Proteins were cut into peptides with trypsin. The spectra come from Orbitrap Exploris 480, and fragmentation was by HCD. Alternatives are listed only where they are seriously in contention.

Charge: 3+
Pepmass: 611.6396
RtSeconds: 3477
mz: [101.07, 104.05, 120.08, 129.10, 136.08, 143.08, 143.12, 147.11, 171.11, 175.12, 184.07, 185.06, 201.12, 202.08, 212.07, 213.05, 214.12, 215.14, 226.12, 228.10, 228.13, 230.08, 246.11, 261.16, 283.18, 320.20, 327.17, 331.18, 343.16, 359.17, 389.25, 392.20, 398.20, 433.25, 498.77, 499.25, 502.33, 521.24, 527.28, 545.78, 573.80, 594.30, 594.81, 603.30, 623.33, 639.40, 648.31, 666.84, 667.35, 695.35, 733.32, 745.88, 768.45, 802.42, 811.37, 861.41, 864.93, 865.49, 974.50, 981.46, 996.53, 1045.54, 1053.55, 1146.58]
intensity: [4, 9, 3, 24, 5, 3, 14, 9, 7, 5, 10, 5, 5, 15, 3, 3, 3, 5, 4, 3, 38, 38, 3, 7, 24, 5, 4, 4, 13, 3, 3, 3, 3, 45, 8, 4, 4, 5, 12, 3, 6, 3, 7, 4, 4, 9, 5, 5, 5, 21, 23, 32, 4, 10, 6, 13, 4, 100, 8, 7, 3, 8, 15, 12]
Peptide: NDLTGSVTAIKPDEMNK (confidence 99%)
Mods: none; Molecular formula: C76H129N21O29S; Share of listed intensity explained: 41%; Precursor neutral mass: 1831.897 Da; Residues whose order the peaks leave open: N1-D2, P12-D13
Matched peaks:
b2 230.08
y14++ 745.88
y1-H2O 129.10
y6 733.32
y13++ 695.35
a2 202.08
y7 861.41
b3 343.16
y10 1146.58
y15++ 802.42
y1 147.11
Imm-M 104.05
y8 974.50
y9 1045.54
y2 261.16
y10++ 573.80
y12++ 13C 667.35
y12++ 666.84
y4 521.24
y11++ 623.33
internal TGS 246.11
b2-NH3 213.05
y3 392.20
internal TGS-H2O 228.10
b2-H2O 212.07
Apparently also in the isolation window: GLGMPEHLITR, 2+, precursor 612.33. Ions: b2 171.11, y1 175.12, b3 228.13, y3 389.25, y4 502.33, y5 639.40, y7 865.49, y8 996.53, y9 1053.55